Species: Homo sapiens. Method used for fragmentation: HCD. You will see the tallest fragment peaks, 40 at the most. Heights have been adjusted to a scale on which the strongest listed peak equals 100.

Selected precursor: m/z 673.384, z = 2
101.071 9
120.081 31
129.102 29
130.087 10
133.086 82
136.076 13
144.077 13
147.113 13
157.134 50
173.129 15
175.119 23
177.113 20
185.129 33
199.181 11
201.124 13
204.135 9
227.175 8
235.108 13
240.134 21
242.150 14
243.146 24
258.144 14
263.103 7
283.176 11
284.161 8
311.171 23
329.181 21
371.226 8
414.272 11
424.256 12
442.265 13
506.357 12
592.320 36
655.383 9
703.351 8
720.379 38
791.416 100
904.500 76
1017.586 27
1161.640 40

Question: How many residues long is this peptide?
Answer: Peptide length = 13 residues.

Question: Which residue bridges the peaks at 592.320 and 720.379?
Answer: A difference of 128.059 is observed; it matches glutamine (Q), residue mass 128.059.

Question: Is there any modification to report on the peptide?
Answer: Nope.

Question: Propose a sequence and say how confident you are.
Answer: ALGSLLAQGFNVR 99%

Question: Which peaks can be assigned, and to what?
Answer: y7 (791.416), y8 (904.500), a2 (157.134), y11 (1161.640), y6 (720.379), y5 (592.320), b2 (185.129), imm. F (120.081), y9 (1017.586), y1 (175.119), b4-H2O (311.171), b4 (329.181), int(LGS-H2O) (240.134), int(SL-CO) (173.129), int(LGS) (258.144), b3 (242.150), b5 (442.265), int(SL) (201.124), b5-H2O (424.256), a5 (414.272), int(LL-CO) (199.181), imm. Q (101.071), int(LL) (227.175), y6-NH3 (703.351), int(LGSL) (371.226)

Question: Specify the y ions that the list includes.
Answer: y1, y5, y6, y7, y8, y9 and y11.

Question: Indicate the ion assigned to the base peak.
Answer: The peak at m/z 791.416 is y7: the last 7 residues (AQGFNVR), charge 1+.

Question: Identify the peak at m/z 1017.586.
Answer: The peak at m/z 1017.586 comes from y9, that is, the last 9 residues (LLAQGFNVR), charge 1+.

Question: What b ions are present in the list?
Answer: b2, b3, b4 and b5.